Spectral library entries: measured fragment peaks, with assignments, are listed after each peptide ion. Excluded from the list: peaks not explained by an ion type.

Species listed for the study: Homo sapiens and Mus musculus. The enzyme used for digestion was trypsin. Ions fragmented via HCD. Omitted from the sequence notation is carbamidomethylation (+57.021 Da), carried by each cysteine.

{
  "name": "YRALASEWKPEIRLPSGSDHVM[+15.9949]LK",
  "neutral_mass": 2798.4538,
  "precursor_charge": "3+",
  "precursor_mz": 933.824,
  "data": [[110.072, 57, "imm H"], [129.102, 45, "y1-H2O+"], [136.076, 26, "imm Y"], [147.113, 30, "y1+"], [260.198, 21, "y2+"], [320.171, 18, "b2+"], [343.235, 23, "y3-CH4SO+"], [407.233, 62, "y3+"], [506.304, 22, "y4+"], [643.360, 71, "y5+"], [702.901, 43, "y13-CH4SO++"], [734.901, 60, "y13++"], [791.402, 19, "b7+"], [792.421, 25, "b13-NH3++"], [800.940, 17, "b13++"], [912.492, 999, "prec-CH4SO+++"], [927.818, 167, "prec-H2O+++"], [949.501, 24, "b16++"], [977.478, 23, "b8+"], [1079.057, 261, "b19++"], [1086.539, 21, "y10+"], [1105.571, 29, "b9+"], [1147.585, 49, "b20++"], [1197.127, 100, "b21++"], [1240.634, 36, "y22++"], [1331.678, 69, "b11+"]]
}
Confidence in the match: 0.99